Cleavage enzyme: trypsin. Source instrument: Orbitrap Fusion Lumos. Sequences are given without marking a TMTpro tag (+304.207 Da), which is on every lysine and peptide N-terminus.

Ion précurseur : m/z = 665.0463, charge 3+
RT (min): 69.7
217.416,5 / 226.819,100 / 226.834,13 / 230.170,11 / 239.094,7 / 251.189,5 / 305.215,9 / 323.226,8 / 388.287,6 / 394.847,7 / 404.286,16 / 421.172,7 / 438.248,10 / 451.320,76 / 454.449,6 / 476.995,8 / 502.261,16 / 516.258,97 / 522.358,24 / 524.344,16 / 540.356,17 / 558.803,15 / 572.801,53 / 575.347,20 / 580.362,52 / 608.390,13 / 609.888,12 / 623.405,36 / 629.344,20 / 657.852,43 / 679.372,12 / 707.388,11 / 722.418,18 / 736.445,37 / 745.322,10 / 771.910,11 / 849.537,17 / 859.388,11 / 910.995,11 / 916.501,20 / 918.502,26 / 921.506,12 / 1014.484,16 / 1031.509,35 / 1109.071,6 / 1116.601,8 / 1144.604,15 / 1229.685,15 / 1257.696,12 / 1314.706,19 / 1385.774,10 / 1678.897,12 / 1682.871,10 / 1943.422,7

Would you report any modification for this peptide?
No.

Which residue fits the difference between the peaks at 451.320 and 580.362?
Spacing 129.042 -> glutamate (E), residue mass 129.043.

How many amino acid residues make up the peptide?
Residue count: 11.

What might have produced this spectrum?
RDYYEILGVEK, firm

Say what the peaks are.
305.215 -> tag ion, 451.320 -> y1, 516.258 -> b5^2, 572.801 -> b6^2, 580.362 -> y2, 629.344 -> b7^2, 657.852 -> b8^2, 707.388 -> b9^2, 736.445 -> y4, 771.910 -> b10^2, 849.537 -> y5, 1014.484 -> b5-NH3, 1031.509 -> b5, 1116.601 -> a6, 1144.604 -> b6, 1314.706 -> b8

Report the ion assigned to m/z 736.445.
m/z 736.445 is due to y4, that is, the last 4 residues (GVEK), charge 1+.

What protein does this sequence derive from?
Chaperone protein DnaJ (dnaJ, Q6MNG0), residues 5 to 15.

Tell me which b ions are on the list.
b5, b6, b7, b8, b9 and b10.

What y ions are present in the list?
y1, y2, y4 and y5.